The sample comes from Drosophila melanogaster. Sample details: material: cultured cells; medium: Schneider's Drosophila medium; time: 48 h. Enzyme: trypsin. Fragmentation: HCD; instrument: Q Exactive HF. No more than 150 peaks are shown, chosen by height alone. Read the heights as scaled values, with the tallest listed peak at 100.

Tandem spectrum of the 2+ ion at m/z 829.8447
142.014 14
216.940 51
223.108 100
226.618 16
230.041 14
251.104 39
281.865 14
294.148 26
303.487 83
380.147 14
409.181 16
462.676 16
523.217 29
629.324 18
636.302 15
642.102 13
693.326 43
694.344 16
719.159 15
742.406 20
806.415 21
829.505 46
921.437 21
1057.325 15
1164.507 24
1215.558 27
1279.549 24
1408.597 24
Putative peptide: SYEDNEDLGLNDM[+15.9949]K
Assignment confidence: 99%
Mods: oxidation on M13
Matched intensity: 59%
Source protein: Zinc finger protein ZPR1 (Zpr1, Q9W379)
Neutral mass: 1657.675 Da
Stretches of unproven order: S1-Y2, N5-E6, M13-K14
Explained peaks: y2 = 294.148 | y3 = 409.181 | y4 = 523.217 | y5 = 636.302 | y6 = 693.326 | y7 = 806.415 | y8 = 921.437 | y10 = 1164.507 | y11 = 1279.549 | y12 = 1408.597 | b2 = 251.104 | b3 = 380.147 | y6-CH4SO = 629.324 | y7-CH4SO = 742.406 | y11-CH4SO = 1215.558 | a2 = 223.108